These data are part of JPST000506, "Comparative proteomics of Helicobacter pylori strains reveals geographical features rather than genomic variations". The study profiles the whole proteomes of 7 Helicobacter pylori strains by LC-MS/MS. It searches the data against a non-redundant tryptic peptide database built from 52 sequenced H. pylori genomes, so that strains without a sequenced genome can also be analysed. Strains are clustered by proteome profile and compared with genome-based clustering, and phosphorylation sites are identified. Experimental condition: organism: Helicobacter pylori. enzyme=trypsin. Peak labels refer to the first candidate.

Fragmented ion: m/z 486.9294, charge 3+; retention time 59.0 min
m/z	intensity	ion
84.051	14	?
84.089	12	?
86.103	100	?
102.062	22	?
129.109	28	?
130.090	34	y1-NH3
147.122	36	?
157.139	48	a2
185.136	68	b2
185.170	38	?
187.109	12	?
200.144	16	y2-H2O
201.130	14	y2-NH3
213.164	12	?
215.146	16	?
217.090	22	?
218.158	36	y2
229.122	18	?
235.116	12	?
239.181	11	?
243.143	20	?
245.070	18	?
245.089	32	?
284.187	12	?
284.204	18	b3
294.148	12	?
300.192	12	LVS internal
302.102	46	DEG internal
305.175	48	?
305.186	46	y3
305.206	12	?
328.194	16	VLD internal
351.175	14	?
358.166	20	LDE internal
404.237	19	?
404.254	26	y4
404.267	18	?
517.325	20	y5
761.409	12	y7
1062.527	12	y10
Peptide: AIVLDEGDELVSAK
Confidence in the match: near certain, 99%
Modifications: none | Bond coverage: 8 of 13 | Species: Helicobacter pylori | Order taken from the database: A1-I2, D5-G7, D8-E9, A13-K14